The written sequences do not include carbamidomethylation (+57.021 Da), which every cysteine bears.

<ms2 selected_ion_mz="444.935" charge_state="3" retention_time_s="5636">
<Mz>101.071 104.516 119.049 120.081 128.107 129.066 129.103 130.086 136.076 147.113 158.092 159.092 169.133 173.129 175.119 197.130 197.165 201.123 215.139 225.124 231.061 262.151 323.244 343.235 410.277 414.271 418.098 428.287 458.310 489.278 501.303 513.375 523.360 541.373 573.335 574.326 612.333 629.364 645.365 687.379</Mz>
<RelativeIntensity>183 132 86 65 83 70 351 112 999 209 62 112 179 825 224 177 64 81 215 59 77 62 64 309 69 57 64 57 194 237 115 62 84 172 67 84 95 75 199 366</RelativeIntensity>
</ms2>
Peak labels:
mz,ion
147.113,y1 +K
343.235,y3 +PV
414.271,y4 +A
501.303,y5 +S
629.364,y6 +Q
428.287,b4
541.373,b5 +I
129.103,y1-H2O
130.086,y1-NH3
612.333,y6-NH3
323.244,b3-H2O
410.277,b4-H2O
523.360,b5-H2O
513.375,a5
101.071,Q immonium
136.076,Y immonium
Top hit: KLVSIYQSAPVK (confidence 0.99)
Modifications: none
Formula: C62H105N15O17
Share of listed intensity explained: 44%
Protein match: Lipoprotein (L490_3984, A0ABR4RAB7)
Location: 239-250
Protein's organism: Bordetella bronchiseptica
Residues whose order the peaks leave open: K1-S4, P10-V11

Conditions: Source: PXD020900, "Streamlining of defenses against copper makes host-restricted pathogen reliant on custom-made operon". Sampled organism(s): Bordetella bronchiseptica. Recorded for this sample: material: cells; medium: Stainer-Scholte medium. The proteins had been digested by trypsin. These spectra were measured on Q Exactive.